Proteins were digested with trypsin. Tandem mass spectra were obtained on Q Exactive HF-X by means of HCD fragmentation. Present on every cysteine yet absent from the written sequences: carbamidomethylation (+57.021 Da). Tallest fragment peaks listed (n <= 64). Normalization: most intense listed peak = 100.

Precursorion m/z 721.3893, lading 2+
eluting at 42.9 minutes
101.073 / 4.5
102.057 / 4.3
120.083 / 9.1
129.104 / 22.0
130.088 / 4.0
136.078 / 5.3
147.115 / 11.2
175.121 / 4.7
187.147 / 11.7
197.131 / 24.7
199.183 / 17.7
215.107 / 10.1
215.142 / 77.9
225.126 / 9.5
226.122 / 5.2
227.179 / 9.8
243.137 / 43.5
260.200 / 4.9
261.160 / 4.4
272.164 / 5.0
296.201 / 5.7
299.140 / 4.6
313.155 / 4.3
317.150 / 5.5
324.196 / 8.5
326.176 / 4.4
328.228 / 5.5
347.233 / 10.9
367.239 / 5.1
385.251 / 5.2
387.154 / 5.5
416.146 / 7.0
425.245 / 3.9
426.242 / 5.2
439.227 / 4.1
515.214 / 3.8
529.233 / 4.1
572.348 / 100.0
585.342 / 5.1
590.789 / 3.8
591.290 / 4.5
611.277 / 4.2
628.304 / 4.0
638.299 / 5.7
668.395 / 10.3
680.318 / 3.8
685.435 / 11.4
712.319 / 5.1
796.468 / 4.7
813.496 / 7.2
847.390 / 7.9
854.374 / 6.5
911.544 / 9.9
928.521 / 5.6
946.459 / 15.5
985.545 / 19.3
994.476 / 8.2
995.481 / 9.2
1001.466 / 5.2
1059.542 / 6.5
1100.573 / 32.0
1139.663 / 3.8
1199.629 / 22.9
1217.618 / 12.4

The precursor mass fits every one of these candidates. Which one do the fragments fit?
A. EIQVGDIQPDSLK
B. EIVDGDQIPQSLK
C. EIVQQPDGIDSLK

Candidate B: EIVDGDQIPQSLK. For the b and y ions, the match counts are 5 for A, 10 for B and 6 for C.

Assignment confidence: 0.99
Labelled peaks: y1 147.115; y2 260.200; y3 347.233; y5 572.348; y6 685.435; y7 813.496; y8 928.521; y9 985.545; y10 1100.573; b2 243.137; y1-H2O 129.104; y1-NH3 130.088; y7-NH3 796.468; b2-H2O 225.126; b3-H2O 324.196; b4-H2O 439.227; b6-H2O 611.277; a1 102.057; a2 215.142; VD internal 215.107; PQ internal 226.122; PQS internal 313.155; VDGD internal 387.154; DGDQ internal 416.146; IPQS internal 426.242; Q immonium 101.073